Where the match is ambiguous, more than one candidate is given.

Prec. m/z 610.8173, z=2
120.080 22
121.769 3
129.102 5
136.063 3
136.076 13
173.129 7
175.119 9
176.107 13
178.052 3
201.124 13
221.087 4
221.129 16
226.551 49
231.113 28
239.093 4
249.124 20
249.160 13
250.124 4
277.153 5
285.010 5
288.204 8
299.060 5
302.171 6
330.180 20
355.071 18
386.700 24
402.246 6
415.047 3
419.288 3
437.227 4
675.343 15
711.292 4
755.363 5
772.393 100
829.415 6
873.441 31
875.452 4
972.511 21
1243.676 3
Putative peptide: FTVTPGSEQVR 0.99
Modified residues: none
Cleavages seen: 6 of 10
Stretches of unproven order: F1-T2, G6-E8, Q9-V10
Interpreted peaks: 175.119: y1 +R | 402.246: y3 +QV | 675.343: y6 +GSE | 772.393: y7 +P | 386.700: y7++ | 873.441: y8 +T | 437.227: y8++ | 972.511: y9 +V | 249.124: b2 +FT | 755.363: y7-NH3 | 231.113: b2-H2O | 330.180: b3-H2O | 221.129: a2 | 173.129: internal TV-CO | 201.124: internal TV | 302.171: internal TVT | 120.080: immonium F

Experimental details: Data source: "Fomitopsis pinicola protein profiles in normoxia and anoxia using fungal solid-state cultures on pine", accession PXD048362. The sample was prepared from Fomitopsis pinicola. Digestion: trypsin. Acquisition instrument: Orbitrap Exploris 480.